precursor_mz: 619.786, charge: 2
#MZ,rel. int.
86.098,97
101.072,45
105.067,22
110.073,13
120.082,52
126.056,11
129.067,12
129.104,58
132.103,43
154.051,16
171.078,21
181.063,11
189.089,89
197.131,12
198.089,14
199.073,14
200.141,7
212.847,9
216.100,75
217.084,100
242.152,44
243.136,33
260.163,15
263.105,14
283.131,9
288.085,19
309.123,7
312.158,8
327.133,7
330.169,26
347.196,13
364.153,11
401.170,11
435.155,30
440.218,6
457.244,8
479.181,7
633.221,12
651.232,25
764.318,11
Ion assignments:
y1: 132.103
y2: 260.163
y3: 347.196
b2: 217.084
b3: 364.153
b4: 479.181
b6: 651.232
b7: 764.318
y2-H2O: 242.152
y2-NH3: 243.136
y3-NH3: 330.169
y4-H2O: 457.244
b2-H2O: 199.073
b6-H2O: 633.221
a2: 189.089
internal QS-H2O: 198.089
internal QS: 216.100
internal FD: 263.105
internal DGD: 288.085
internal DGDL: 401.170
internal FDGD: 435.155
immonium L/I: 86.098
immonium Q: 101.072
immonium F: 120.082
Interpretation: SEFDGDLQSQL [0.99]
Modified residues: none

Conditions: The sample under study is from Homo sapiens. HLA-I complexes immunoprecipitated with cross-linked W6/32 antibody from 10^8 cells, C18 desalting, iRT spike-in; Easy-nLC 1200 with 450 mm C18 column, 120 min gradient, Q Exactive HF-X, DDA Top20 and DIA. Sample details: strain: HAP1; material: cultured cells; extract: HLA class I immunopeptides (W6/32 immunoprecipitation). Data were acquired on peptides that had not been treated with a protease. Fragmentation = HCD.